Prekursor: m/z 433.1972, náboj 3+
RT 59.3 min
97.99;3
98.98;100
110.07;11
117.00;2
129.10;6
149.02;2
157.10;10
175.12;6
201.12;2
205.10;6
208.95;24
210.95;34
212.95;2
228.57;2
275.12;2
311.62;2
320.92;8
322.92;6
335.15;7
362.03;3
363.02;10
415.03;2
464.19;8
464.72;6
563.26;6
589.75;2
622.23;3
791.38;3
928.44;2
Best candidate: TMHHDIVEC(+57.02)R
Posterior probability: 99%
Calculated monoisotopic mass: 1296.5703 Da; Precursor mass error: -0.4 ppm; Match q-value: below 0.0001; Source protein: Nematode cuticle collagen N-terminal domain-containing protein (col-119, Q18799); Position in protein: 45-54; Organism: Caenorhabditis elegans; Residues whose order the peaks leave open: T1-H3
Annotated peaks: 175.12 = y1, 335.15 = y2, 464.19 = y3, 563.26 = y4, 791.38 = y6, 928.44 = y7, 464.72 = y7++, 622.23 = b5, 311.62 = b5++, 205.10 = a2, 110.07 = immonium H

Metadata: The sample was prepared from Caenorhabditis elegans. The digestion used trypsin. Instrument used: Q Exactive HF. Fragmentation used: HCD.